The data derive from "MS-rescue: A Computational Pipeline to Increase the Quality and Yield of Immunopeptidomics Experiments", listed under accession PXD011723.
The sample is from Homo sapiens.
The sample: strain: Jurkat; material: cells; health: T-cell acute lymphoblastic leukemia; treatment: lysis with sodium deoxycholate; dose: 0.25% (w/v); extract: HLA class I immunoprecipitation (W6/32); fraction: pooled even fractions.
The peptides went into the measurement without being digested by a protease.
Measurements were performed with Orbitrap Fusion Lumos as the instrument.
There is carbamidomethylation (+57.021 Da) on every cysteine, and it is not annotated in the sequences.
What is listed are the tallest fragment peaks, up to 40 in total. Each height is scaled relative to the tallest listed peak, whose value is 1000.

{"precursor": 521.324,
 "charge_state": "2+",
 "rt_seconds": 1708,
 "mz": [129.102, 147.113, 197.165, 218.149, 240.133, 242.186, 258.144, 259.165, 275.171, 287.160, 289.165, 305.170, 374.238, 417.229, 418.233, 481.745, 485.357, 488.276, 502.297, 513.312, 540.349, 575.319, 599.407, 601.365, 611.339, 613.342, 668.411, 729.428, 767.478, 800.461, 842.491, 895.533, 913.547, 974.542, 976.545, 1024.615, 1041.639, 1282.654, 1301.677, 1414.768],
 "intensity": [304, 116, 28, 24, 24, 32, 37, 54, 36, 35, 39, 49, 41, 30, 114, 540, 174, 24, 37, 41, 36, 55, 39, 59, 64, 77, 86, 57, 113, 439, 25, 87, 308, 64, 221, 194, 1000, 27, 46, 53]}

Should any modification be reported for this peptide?
Negative.

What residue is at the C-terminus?
That is lysine (K).

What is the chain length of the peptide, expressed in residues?
Length: 9 residues.

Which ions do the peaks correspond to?
| m/z | ion |
|---|---|
| 147.113 | y(1) +K |
| 275.171 | y(2) +Q |
| 374.238 | y(3) +V |
| 502.297 | y(4) +Q |
| 601.365 | y(5) +V |
| 729.428 | y(6) +Q |
| 800.461 | y(7) +A |
| 913.547 | y(8) +L |
| 242.186 | b(2) +KL |
| 540.349 | b(5) +AQV |
| 668.411 | b(6) +Q |
| 767.478 | b(7) +V |
| 895.533 | b(8) +Q |
| 129.102 | y(1)-H2O |
| 258.144 | y(2)-NH3 |
| 1041.639 | prec |

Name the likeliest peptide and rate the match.
KLAQVQVQK, confident

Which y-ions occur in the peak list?
y1, y2, y3, y4, y5, y6, y7 and y8.

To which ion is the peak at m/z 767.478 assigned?
m/z 767.478 corresponds to b(7), i.e. the first 7 residues (KLAQVQV), charge 1+.